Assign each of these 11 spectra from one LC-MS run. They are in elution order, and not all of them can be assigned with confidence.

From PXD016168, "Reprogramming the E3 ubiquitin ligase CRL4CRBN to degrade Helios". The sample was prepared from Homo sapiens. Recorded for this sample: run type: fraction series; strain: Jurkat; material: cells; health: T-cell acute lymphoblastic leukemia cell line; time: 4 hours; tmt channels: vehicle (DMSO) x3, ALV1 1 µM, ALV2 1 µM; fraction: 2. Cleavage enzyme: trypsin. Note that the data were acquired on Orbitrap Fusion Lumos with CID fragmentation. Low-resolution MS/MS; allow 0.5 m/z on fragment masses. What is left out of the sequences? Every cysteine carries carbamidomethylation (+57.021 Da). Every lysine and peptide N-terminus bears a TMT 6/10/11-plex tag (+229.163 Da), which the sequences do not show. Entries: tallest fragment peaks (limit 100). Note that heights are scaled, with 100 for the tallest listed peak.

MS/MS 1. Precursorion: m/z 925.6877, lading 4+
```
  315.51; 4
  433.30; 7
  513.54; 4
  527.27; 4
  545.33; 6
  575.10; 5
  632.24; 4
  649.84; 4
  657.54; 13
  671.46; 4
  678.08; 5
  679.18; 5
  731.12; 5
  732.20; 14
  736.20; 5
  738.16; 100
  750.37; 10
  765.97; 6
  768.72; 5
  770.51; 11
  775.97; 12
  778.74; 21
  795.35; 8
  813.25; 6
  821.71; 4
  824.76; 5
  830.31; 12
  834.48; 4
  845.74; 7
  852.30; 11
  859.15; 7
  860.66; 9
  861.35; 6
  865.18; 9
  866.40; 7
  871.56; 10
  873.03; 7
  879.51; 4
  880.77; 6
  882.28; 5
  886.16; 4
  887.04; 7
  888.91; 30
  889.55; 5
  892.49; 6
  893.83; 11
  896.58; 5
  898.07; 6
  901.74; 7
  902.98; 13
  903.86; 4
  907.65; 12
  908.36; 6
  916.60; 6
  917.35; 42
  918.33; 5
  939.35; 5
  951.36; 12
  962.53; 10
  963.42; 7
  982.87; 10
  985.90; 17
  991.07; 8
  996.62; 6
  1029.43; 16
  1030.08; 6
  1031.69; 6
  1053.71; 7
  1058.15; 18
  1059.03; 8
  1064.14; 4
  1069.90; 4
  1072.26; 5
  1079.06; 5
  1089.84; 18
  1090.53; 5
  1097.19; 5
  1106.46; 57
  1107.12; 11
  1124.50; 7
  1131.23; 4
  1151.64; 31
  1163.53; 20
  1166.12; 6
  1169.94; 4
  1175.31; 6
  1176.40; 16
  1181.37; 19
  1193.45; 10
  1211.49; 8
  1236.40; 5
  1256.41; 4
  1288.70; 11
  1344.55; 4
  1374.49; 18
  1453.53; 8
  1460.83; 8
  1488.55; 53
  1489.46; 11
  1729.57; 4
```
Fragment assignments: -
Candidate: not identified

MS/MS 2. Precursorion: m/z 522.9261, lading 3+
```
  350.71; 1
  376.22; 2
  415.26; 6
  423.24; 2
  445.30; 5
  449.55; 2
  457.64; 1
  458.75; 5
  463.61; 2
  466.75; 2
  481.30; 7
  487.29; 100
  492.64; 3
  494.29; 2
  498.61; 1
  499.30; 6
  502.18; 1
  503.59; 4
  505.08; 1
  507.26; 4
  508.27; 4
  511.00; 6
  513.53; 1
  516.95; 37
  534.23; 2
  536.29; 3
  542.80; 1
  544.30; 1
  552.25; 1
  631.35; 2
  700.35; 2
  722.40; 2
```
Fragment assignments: -
Candidate: none found

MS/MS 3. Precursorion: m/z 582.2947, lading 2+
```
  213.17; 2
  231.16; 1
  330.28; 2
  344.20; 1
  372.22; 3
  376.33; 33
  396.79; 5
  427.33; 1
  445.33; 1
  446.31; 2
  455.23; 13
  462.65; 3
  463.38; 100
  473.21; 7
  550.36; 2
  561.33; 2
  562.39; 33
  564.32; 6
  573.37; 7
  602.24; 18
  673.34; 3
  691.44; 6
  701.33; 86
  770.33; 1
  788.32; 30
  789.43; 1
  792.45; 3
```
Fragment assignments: -
Candidate: no peptide assigned

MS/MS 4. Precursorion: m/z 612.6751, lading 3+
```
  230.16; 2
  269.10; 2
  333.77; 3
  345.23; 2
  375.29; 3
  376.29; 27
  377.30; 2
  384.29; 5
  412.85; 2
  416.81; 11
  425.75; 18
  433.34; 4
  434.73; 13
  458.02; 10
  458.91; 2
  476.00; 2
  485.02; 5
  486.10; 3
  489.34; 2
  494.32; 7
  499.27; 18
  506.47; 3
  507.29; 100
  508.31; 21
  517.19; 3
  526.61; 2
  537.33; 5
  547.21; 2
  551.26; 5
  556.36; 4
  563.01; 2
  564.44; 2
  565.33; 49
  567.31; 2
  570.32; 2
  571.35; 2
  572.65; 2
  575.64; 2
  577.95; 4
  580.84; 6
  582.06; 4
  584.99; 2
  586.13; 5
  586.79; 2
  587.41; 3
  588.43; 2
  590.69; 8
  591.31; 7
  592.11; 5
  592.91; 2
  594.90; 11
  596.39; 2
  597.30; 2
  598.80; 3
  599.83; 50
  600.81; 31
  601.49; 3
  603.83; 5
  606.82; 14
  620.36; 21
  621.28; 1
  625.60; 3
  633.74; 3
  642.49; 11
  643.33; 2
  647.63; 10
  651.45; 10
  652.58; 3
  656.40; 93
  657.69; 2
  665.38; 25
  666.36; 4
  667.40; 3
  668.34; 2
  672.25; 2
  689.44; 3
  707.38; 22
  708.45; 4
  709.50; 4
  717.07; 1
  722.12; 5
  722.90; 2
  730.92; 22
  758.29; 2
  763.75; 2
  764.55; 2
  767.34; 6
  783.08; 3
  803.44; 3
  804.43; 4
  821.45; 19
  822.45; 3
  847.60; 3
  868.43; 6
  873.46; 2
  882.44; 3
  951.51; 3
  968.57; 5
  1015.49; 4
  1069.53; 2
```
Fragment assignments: -
Candidate: unknown

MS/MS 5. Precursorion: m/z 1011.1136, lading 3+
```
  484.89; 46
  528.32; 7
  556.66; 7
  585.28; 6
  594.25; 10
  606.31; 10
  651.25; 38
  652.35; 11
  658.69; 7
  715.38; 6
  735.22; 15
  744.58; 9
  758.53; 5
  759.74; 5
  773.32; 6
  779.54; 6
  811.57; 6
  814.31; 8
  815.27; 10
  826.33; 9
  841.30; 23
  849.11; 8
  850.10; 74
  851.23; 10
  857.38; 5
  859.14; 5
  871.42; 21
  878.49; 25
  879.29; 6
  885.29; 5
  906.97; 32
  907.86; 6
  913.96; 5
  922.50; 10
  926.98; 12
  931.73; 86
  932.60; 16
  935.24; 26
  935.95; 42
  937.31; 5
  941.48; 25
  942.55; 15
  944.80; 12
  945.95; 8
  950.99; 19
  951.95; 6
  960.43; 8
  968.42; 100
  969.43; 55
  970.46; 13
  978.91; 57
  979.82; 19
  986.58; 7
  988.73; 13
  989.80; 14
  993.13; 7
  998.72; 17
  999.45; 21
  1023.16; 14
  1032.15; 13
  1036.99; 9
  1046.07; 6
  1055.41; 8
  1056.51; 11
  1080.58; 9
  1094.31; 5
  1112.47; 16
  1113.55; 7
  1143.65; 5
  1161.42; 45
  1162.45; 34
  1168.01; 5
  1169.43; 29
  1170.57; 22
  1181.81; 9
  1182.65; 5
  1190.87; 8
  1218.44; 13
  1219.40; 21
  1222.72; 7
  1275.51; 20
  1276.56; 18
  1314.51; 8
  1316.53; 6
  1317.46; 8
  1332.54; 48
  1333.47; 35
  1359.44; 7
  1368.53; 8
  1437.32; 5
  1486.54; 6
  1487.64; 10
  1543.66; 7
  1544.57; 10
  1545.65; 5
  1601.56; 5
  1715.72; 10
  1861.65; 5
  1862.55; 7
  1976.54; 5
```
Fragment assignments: -
Candidate: none found

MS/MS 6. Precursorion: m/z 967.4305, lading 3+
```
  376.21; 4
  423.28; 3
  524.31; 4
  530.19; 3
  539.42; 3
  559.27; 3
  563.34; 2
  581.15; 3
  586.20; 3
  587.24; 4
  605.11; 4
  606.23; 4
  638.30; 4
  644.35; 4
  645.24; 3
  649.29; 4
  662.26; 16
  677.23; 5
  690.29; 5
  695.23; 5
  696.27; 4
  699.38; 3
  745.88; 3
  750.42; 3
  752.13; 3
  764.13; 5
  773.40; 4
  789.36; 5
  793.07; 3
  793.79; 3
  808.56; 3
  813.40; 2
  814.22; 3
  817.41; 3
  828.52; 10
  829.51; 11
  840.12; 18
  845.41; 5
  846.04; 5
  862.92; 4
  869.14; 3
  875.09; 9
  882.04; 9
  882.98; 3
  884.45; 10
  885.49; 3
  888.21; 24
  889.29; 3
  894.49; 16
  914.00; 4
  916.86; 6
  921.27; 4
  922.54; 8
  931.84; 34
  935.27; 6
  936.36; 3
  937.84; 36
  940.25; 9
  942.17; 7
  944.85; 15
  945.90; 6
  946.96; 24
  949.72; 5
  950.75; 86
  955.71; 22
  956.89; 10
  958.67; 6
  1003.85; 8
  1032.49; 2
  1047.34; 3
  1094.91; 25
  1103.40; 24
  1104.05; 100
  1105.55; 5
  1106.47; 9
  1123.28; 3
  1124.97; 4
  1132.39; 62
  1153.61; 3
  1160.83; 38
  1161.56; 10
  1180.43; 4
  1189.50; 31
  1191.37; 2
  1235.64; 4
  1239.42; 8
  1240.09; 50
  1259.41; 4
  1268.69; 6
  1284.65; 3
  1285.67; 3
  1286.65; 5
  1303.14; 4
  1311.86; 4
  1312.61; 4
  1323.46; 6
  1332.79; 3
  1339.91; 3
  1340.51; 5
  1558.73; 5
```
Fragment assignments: -
Candidate: no reliable match

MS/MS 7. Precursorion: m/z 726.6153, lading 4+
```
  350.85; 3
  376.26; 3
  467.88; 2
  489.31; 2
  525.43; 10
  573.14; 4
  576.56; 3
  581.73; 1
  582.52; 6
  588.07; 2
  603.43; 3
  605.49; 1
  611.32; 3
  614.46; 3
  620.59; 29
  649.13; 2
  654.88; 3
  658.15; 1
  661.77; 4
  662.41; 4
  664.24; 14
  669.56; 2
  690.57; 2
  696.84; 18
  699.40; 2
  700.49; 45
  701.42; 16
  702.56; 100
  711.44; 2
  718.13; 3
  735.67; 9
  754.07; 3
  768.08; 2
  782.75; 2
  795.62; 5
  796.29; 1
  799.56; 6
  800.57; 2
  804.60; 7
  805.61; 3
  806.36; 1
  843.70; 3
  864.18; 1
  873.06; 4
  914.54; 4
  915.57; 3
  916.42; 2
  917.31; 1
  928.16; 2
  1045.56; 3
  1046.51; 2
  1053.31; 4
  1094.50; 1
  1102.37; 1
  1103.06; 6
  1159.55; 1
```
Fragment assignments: -
Candidate: unknown

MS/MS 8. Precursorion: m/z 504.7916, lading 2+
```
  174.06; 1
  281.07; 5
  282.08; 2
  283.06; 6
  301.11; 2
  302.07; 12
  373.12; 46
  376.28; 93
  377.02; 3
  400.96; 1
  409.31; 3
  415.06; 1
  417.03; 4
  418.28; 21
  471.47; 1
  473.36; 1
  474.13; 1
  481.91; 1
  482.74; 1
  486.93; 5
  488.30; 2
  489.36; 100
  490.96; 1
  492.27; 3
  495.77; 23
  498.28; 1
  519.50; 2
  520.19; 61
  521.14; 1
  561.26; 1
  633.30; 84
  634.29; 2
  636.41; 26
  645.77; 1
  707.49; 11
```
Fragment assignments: -
Candidate: no peptide assigned

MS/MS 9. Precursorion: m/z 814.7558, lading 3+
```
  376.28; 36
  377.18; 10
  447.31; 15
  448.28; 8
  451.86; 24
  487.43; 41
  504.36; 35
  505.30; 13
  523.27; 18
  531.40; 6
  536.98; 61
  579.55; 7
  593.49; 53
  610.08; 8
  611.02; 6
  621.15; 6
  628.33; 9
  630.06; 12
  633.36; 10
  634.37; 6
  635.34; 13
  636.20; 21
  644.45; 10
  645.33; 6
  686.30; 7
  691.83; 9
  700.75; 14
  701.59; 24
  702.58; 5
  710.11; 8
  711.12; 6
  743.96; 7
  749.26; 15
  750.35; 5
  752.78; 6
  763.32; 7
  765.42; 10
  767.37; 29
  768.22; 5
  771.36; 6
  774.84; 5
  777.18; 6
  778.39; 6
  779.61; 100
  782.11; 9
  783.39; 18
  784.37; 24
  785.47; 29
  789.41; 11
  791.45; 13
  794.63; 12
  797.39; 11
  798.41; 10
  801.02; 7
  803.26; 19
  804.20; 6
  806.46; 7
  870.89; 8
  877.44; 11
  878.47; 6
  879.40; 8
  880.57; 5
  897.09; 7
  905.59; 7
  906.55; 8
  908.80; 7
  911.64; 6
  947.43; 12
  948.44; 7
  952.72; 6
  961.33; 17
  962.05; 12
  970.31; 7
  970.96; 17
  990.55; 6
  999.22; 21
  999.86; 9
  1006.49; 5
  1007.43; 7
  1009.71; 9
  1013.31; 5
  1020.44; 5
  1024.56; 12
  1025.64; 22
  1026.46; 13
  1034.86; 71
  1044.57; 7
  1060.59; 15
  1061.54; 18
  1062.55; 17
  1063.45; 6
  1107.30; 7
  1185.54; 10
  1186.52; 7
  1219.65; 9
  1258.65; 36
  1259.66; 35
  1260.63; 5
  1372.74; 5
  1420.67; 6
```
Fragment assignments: -
Candidate: no confident match

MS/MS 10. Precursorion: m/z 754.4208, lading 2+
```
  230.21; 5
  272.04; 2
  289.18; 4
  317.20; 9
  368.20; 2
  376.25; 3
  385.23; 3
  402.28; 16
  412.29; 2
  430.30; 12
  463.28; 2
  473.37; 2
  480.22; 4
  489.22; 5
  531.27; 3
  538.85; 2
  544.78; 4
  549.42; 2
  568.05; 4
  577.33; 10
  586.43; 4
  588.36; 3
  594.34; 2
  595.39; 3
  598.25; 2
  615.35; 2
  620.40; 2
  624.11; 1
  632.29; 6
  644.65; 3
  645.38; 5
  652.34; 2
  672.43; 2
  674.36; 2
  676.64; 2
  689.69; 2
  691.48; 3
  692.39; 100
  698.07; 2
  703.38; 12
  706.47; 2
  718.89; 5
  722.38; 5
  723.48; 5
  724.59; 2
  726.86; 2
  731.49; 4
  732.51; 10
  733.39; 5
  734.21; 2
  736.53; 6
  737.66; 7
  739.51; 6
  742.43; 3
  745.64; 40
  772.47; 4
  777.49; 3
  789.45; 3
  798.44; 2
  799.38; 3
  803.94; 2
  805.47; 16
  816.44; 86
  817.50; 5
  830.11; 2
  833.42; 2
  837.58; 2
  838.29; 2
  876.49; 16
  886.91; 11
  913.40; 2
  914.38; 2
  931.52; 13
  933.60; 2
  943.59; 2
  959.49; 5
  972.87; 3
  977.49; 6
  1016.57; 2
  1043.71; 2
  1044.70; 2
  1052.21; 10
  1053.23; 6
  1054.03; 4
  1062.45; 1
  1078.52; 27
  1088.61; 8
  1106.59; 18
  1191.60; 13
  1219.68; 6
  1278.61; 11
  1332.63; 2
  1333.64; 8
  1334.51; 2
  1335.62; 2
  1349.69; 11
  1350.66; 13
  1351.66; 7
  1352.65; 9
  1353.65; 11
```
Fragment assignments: y1+ (376.25), y3+ (692.39), y5+ (876.49), y8+ (1191.60), b1+ (317.20), b4+ (632.29), b6+ (816.44), b6-H2O+ (798.44), a1+ (289.18), p-H2O++ (745.64), b6+ M+1 (817.50)
Candidate: SEGEIARCK
Confidence in the match: 55%

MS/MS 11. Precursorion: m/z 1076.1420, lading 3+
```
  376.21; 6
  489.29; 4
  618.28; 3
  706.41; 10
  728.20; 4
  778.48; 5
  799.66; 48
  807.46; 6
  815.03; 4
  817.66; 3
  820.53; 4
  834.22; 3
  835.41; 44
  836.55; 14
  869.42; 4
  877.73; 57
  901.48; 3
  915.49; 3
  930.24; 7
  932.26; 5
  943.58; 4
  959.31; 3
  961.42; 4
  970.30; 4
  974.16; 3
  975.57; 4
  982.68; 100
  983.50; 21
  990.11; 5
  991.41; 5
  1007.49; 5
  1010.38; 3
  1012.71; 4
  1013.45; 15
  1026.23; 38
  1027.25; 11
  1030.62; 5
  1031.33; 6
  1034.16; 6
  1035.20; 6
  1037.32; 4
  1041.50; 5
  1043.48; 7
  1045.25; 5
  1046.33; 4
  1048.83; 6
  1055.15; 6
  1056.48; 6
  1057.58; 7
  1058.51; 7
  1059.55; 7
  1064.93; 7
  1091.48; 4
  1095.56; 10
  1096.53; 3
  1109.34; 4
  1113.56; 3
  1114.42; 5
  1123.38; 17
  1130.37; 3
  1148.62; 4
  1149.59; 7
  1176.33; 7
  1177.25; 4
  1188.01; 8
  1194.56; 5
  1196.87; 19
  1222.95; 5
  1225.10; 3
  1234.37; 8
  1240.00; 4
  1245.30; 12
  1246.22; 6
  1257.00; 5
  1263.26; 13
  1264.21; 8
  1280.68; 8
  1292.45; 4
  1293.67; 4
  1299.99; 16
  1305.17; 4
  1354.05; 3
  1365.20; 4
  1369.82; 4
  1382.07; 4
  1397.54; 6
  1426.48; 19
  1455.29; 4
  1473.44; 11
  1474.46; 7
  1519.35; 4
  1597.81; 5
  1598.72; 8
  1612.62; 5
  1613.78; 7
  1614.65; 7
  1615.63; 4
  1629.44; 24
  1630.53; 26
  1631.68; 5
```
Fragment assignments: -
Candidate: unknown